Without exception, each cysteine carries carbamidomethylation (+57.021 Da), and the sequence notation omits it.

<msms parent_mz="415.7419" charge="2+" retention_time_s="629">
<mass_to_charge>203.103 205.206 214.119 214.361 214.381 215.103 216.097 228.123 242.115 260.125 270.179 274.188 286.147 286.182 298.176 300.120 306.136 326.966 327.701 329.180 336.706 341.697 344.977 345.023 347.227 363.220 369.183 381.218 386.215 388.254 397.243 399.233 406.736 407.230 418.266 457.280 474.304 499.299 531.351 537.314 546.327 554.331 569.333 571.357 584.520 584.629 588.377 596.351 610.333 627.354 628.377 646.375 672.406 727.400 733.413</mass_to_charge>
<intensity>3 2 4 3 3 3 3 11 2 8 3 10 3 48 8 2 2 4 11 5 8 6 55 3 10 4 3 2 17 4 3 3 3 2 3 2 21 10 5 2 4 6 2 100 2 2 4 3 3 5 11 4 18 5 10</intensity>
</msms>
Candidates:
1. SATPK[Lactyl]VR (0.90)
Chemical formula: C35H63N11O12
Calculated monoisotopic mass: 829.4658 Da
Share of listed intensity explained: 53%
Backbone bonds with an ion: 4 of 6
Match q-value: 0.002
Protein's organism: Homo sapiens
Precursor neutral mass: 829.469 Da
Order not shown by the fragments: S1-A2, V6-R7
Interpreted peaks:
  242.115 b3-H2O
  260.125 b3
  270.179 int PK[Lactyl]-CO
  274.188 y2
  286.182 y4²⁺
  298.176 int PK[Lactyl]
  327.701 y5-H2O²⁺
  336.706 y5²⁺
  363.220 y6-H2O²⁺
  397.243 int PK[Lactyl]V
  406.736 precursor-H2O²⁺
  407.230 precursor-NH3²⁺
  457.280 y3-NH3
  474.304 y3
  554.331 y4-NH3
  571.357 y4
  672.406 y5

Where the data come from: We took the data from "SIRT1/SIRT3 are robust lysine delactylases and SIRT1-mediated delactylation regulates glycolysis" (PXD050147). The sample is from Homo sapiens. Experimental condition: strain: HepG2; material: cells; health: hepatoblastoma; genotype: SIRT1 knockout; extract: lysine lactylation peptide enrichment (pan anti-Kla). The proteins had been digested by trypsin. Instrument: Q Exactive HF (fragmentation by HCD).